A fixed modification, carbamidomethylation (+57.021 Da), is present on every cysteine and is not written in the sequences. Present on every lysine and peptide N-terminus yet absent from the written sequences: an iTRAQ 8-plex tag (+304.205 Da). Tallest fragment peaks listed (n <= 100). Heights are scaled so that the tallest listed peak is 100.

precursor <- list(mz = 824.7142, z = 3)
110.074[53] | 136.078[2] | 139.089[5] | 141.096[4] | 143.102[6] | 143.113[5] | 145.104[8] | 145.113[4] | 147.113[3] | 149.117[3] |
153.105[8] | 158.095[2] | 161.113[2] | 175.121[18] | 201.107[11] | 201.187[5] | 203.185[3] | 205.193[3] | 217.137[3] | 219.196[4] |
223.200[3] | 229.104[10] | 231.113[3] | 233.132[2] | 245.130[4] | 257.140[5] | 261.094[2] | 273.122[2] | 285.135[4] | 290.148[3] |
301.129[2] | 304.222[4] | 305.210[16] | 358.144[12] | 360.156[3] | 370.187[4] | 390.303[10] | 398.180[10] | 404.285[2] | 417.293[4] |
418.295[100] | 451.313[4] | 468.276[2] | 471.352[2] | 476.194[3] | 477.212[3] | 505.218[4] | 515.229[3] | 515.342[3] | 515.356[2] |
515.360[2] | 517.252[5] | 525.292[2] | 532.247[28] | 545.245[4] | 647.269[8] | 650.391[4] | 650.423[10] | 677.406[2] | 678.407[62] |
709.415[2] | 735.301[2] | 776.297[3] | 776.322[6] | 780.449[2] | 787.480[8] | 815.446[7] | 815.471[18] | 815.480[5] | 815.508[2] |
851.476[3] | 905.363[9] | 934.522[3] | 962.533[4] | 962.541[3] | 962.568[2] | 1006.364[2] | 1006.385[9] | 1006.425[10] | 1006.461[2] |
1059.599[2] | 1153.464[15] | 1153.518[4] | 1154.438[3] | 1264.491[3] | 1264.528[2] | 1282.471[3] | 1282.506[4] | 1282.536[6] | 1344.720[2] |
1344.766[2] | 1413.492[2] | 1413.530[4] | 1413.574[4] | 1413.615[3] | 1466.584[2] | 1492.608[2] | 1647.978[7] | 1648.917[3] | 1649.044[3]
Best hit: IPYHFPMEFTEEDNQDR (99%)
Mods: only the fixed ones
Chemical formula: C103[13C]7H158N27[15N]O35S
Theoretical neutral mass: 2471.1370 Da
Mass error: -6.6 ppm
Intensity explained: 62%
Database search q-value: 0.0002
Taxon: Felis catus
Neutral mass: 2471.121 Da
Order not fixed by the main ion series: N14-Q15
Explained peaks: 110.074 [H immonium], 136.078 [Y immonium], 158.095 [y1-17], 175.121 [y1], 245.130 [FP internal], 257.140 [HF-28 internal], 273.122 [y2-17], 285.135 [HF internal], 290.148 [y2], 301.129 [YH internal], 358.144 [PME internal], 390.303 [a1], 398.180 [PYH internal], 418.295 [b1], 515.229 [y4-17], 515.356 [b2], 532.247 [y4], 647.269 [y5], 650.423 [a3], 678.407 [b3], 735.301 [PMEFTE internal], 776.322 [y6], 787.480 [a4], 815.471 [b4], 905.363 [y7], 962.541 [b5], 1006.425 [y8], 1059.599 [b6], 1153.464 [y9], 1264.491 [y10-18], 1282.506 [y10], 1413.574 [y11], 1492.608 [y12-18]

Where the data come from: The specimen is from Felis catus. Sample conditions: time: 7 days post-infection. Proteolytic enzyme: trypsin. For these measurements the instrument was TripleTOF 5600.